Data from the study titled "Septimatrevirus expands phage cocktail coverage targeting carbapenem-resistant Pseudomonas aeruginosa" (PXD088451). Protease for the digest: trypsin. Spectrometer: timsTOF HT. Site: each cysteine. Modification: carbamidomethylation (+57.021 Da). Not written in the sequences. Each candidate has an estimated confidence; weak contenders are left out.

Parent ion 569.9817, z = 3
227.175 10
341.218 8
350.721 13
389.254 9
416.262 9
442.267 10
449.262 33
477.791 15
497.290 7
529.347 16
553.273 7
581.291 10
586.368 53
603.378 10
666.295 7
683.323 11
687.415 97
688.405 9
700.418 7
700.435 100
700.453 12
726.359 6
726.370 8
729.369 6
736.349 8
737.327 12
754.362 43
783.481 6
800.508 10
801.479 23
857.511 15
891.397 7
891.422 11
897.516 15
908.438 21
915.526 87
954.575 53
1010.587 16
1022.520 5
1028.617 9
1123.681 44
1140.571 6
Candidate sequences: {"W[Trp->Kynurenin]LHNQAPGITGLIQR": "probable"}
Calculated monoisotopic mass: 1706.9216 Da; Precursor mass error: +1.0 ppm; Share of listed intensity explained: 47%; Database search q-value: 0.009; Order not fixed by the main ion series: W1-Q5, I13-R15
Ions assigned: y6 = 687.415, y5 = 586.368, y9 = 954.575, b6 = 754.362, b8 = 908.438, y4 = 529.347, y8 = 857.511, y9++ = 477.791, b5 = 683.323, b8-NH3 = 891.422, y7 = 800.508, int. LI = 227.175, b11-H2O++ = 581.291, y3 = 416.262, a6 = 726.370, b6-H2O = 736.349, b5-NH3 = 666.295, b10-NH3++ = 553.273, y7-NH3 = 783.481